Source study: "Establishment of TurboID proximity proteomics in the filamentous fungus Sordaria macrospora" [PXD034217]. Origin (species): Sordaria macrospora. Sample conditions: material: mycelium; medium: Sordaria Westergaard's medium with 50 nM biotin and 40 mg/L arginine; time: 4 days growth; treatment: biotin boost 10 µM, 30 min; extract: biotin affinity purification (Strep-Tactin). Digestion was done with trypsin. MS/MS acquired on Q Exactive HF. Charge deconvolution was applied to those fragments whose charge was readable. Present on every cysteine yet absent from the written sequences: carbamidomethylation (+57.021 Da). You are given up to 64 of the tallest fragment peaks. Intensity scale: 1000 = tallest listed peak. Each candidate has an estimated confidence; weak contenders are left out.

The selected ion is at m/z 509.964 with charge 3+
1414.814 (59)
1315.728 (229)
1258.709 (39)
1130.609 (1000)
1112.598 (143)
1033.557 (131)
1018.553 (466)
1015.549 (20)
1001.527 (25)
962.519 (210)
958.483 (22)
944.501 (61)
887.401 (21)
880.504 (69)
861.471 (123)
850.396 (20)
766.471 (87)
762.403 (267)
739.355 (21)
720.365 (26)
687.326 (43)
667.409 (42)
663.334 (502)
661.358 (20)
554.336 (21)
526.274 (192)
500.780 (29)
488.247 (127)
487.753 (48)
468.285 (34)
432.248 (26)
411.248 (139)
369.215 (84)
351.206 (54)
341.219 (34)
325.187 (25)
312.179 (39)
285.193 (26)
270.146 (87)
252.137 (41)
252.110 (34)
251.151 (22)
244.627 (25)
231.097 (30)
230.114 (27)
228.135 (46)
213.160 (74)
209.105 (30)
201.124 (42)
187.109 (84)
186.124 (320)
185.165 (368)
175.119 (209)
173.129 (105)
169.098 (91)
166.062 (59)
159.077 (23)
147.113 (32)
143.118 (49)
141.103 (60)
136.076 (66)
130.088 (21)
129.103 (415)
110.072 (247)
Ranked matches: {"LVGKPATVVHDVHR": "99%"}
Elemental formula: C68H114N22O18
Backbone bonds with an ion: 12 of 13
Organism: Sordaria macrospora
Stretches of unproven order: L1-V2
Peak identities:
  1130.609 y10
  663.334 y5
  185.165 a2
  186.124 int(GK)
  762.403 y6
  110.072 imm H
  1315.728 y12
  962.519 y8
  175.119 y1
  526.274 y4
  1112.598 y10-H2O
  411.248 y3
  1033.557 y9
  861.471 y7
  173.129 int(TV-CO)
  169.098 int(PA)
  270.146 int(PAT)
  369.215 int(PATV)
  213.160 b2
  944.501 y8-H2O
  141.103 int(PA-CO)
  201.124 int(TV)
  252.137 int(PAT-H2O)
  312.179 y2
  1258.709 y11
  468.285 int(PATVV)
  285.193 int(VGK)
  1015.549 y9-H2O